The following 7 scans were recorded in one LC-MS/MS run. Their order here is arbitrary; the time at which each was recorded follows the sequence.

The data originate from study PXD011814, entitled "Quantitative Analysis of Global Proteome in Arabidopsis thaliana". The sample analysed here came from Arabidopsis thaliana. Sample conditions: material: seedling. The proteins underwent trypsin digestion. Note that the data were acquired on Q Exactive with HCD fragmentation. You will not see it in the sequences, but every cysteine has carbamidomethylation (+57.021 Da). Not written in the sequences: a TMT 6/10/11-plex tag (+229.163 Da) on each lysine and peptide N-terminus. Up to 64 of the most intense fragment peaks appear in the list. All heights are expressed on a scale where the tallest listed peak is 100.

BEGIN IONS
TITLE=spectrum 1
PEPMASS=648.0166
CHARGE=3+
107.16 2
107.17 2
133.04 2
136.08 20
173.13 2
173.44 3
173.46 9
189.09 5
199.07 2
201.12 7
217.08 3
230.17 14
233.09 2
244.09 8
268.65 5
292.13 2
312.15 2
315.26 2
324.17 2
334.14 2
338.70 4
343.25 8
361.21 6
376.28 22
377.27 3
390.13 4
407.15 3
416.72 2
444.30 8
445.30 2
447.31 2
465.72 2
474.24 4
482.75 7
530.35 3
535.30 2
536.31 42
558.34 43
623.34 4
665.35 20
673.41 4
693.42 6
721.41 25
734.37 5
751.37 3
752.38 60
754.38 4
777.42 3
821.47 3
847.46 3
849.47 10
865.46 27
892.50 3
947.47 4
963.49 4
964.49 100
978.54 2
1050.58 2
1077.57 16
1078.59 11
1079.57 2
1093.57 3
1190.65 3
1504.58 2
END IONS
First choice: LTNYQDILSECK (0.99)
Fragment matches: 376.28 (y1) | 536.31 (y2) | 268.65 (y2^2+) | 665.35 (y3) | 752.38 (y4) | 865.46 (y5) | 978.54 (y6) | 1093.57 (y7) | 343.25 (b1) | 444.30 (b2) | 558.34 (b3) | 721.41 (b4) | 849.47 (b5) | 964.49 (b6) | 1077.57 (b7) | 1190.65 (b8) | 324.17 (y3-H2O^2+) | 734.37 (y4-H2O) | 847.46 (y5-H2O) | 947.47 (b6-NH3) | 315.26 (a1) | 530.35 (a3) | 821.47 (a5) | 189.09 (int. SE-CO) | 199.07 (int. SE-H2O) | 201.12 (int. LS) | 217.08 (int. SE) | 244.09 (int. QD) | 292.13 (int. YQ) | 133.04 (C(cam) immonium) | 136.08 (Y immonium) | 230.17 (intact tag)
RT: 28.8 min

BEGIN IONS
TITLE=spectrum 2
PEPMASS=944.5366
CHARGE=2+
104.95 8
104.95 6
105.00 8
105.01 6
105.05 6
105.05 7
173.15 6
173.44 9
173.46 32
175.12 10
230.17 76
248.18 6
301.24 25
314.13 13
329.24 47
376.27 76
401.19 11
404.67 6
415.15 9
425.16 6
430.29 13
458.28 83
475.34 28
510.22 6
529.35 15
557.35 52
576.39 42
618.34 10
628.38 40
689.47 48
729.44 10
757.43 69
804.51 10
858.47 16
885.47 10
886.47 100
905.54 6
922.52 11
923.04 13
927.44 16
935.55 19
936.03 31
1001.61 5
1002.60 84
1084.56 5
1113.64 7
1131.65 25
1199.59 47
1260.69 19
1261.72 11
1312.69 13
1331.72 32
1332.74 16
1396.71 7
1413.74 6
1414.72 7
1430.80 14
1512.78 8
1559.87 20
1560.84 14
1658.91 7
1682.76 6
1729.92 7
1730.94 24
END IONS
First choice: VEVAEEPTDITVK (0.99)
Fragment matches: 376.27 (y1) | 475.34 (y2) | 576.39 (y3) | 689.47 (y4) | 804.51 (y5) | 905.54 (y6) | 1002.60 (y7) | 1131.65 (y8) | 1260.69 (y9) | 1331.72 (y10) | 1430.80 (y11) | 329.24 (b1) | 458.28 (b2) | 557.35 (b3) | 628.38 (b4) | 757.43 (b5) | 886.47 (b6) | 1084.56 (b8) | 1199.59 (b9) | 1312.69 (b10) | 1413.74 (b11) | 1512.78 (b12) | 1113.64 (y8-H2O) | 301.24 (a1) | 430.29 (a2) | 529.35 (a3) | 729.44 (a5) | 858.47 (a6) | 935.55 (precursor-H2O^2+) | 936.03 (precursor-NH3^2+) | 314.13 (int. PTD) | 230.17 (intact tag)
RT: 24.4 min

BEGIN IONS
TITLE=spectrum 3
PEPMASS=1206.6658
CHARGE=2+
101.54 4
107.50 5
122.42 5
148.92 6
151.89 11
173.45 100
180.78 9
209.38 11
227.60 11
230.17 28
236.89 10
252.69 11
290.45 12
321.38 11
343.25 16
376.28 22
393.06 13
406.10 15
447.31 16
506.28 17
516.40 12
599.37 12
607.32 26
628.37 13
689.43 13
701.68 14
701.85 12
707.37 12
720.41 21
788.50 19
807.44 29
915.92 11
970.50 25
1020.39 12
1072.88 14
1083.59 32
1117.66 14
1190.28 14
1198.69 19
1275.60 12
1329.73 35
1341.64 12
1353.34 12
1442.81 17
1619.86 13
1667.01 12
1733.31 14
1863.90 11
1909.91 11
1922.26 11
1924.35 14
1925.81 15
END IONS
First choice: FETLSYLPDLTDVELAK (0.99)
Fragment matches: 376.28 (y1) | 447.31 (y2) | 689.43 (y4) | 788.50 (y5) | 1117.66 (y8) | 1329.73 (y10) | 1442.81 (y11) | 506.28 (b2) | 607.32 (b3) | 720.41 (b4) | 807.44 (b5) | 970.50 (b6) | 1083.59 (b7) | 230.17 (intact tag)
RT: 35.8 min

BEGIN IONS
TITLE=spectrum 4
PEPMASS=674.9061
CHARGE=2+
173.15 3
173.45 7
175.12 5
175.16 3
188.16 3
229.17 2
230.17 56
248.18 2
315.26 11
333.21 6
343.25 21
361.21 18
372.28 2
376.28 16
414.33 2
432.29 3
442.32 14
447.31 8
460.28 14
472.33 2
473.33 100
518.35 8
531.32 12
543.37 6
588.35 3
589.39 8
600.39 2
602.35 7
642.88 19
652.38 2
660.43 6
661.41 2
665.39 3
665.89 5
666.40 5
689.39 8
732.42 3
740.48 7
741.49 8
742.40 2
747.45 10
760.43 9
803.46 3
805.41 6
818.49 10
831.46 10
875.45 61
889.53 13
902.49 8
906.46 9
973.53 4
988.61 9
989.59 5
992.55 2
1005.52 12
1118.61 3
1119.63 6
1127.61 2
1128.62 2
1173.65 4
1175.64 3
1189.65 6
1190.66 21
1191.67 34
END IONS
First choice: MVAASAAAAK (0.99)
Fragment matches: 376.28 (y1) | 447.31 (y2) | 518.35 (y3) | 589.39 (y4) | 660.43 (y5) | 747.45 (y6) | 818.49 (y7) | 889.53 (y8) | 988.61 (y9) | 361.21 (b1) | 460.28 (b2) | 531.32 (b3) | 602.35 (b4) | 689.39 (b5) | 760.43 (b6) | 831.46 (b7) | 902.49 (b8) | 973.53 (b9) | 742.40 (b6-H2O) | 333.21 (a1) | 432.29 (a2) | 732.42 (a6) | 803.46 (a7) | 665.89 (precursor-H2O^2+) | 666.40 (precursor-NH3^2+) | 230.17 (intact tag)
Likely interfering peptide: IVTGCDPK, charge 2, m/z 674.39; its peaks: 442.32 (b2) | 473.33 (y2) | 543.37 (b3) | 588.35 (y3) | 600.39 (b4) | 805.41 (y5) | 875.45 (b6) | 906.46 (y6) | 1005.52 (y7)
RT: 18.5 min

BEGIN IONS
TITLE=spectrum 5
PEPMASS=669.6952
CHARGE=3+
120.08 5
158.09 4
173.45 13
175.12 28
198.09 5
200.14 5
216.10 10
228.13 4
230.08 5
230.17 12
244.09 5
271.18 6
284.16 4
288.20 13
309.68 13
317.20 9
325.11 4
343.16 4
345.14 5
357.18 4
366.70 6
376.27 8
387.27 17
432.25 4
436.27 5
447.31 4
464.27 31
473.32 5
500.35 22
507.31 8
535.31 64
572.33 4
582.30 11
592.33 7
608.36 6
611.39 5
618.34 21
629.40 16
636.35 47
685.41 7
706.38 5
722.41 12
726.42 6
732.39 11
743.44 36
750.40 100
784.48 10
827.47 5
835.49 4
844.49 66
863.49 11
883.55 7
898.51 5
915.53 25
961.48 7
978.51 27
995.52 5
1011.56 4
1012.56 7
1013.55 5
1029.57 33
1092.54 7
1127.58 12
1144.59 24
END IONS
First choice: SFATNLDNATNELVIR (0.99)
Fragment matches: 175.12 (y1) | 288.20 (y2) | 387.27 (y3) | 500.35 (y4) | 629.40 (y5) | 743.44 (y6) | 844.49 (y7) | 915.53 (y8) | 1029.57 (y9) | 1144.59 (y10) | 317.20 (b1) | 464.27 (b2) | 535.31 (b3) | 636.35 (b4) | 750.40 (b5) | 863.49 (b6) | 978.51 (b7) | 158.09 (y1-NH3) | 271.18 (y2-NH3) | 611.39 (y5-H2O) | 726.42 (y6-NH3) | 1011.56 (y9-H2O) | 1127.58 (y10-NH3) | 618.34 (b4-H2O) | 732.39 (b5-H2O) | 961.48 (b7-NH3) | 436.27 (a2) | 507.31 (a3) | 608.36 (a4) | 722.41 (a5) | 835.49 (a6) | 198.09 (int. TN-H2O) | 200.14 (int. NL-CO) | 216.10 (int. TN) | 228.13 (int. NL) | 230.08 (int. DN) | 244.09 (int. NE) | 343.16 (int. NLD) | 345.14 (int. TNE) | 357.18 (int. NEL) | 120.08 (F immonium) | 230.17 (intact tag)
RT: 30.5 min

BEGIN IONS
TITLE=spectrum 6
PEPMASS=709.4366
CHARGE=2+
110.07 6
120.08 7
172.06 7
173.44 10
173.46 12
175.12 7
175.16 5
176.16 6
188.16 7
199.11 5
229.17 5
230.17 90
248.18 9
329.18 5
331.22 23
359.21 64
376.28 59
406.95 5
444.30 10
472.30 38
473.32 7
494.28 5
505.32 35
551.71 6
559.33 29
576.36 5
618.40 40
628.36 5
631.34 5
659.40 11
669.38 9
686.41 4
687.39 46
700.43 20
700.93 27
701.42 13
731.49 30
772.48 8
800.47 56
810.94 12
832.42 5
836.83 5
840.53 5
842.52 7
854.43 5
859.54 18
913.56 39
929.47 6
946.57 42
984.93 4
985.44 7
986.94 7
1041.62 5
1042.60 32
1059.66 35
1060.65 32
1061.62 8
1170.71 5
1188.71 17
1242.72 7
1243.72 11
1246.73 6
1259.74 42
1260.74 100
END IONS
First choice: ELSQLLEK (0.99)
Fragment matches: 376.28 (y1) | 505.32 (y2) | 618.40 (y3) | 731.49 (y4) | 859.54 (y5) | 946.57 (y6) | 1059.66 (y7) | 359.21 (b1) | 472.30 (b2) | 559.33 (b3) | 687.39 (b4) | 800.47 (b5) | 913.56 (b6) | 1042.60 (b7) | 842.52 (y5-NH3) | 669.38 (b4-H2O) | 331.22 (a1) | 444.30 (a2) | 659.40 (a4) | 772.48 (a5) | 700.43 (precursor-H2O^2+) | 329.18 (int. LSQ) | 230.17 (intact tag) | 700.93 (precursor-H2O^2+ isotope)
RT: 29.2 min

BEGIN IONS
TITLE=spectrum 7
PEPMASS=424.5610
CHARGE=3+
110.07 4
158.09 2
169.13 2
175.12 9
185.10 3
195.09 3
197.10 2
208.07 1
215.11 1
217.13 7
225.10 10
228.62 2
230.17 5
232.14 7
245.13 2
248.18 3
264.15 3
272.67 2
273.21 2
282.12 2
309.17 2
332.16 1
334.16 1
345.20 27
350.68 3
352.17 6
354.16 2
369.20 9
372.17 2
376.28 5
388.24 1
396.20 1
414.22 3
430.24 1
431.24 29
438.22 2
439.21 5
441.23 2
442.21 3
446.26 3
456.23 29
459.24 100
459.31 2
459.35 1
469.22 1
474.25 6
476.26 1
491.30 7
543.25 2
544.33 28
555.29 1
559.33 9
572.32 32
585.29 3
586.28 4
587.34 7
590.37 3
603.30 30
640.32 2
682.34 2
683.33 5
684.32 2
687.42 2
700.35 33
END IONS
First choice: DNIPFSHGR (0.99)
Fragment matches: 175.12 (y1) | 232.14 (y2) | 369.20 (y3) | 185.10 (y3^2+) | 456.23 (y4) | 228.62 (y4^2+) | 603.30 (y5) | 700.35 (y6) | 350.68 (y6^2+) | 345.20 (b1) | 459.24 (b2) | 572.32 (b3) | 158.09 (y1-NH3) | 215.11 (y2-NH3) | 352.17 (y3-NH3) | 438.22 (y4-H2O) | 439.21 (y4-NH3) | 585.29 (y5-H2O) | 586.28 (y5-NH3) | 682.34 (y6-H2O) | 683.33 (y6-NH3) | 441.23 (b2-H2O) | 442.21 (b2-NH3) | 555.29 (b3-NH3) | 431.24 (a2) | 544.33 (a3) | 195.09 (int. HG) | 197.10 (int. SH-CO) | 217.13 (int. PF-CO) | 225.10 (int. SH) | 245.13 (int. PF) | 282.12 (int. SHG) | 332.16 (int. PFS) | 354.16 (int. FSH-H2O) | 372.17 (int. FSH) | 469.22 (int. PFSH) | 110.07 (H immonium) | 230.17 (intact tag)
RT: 16.7 min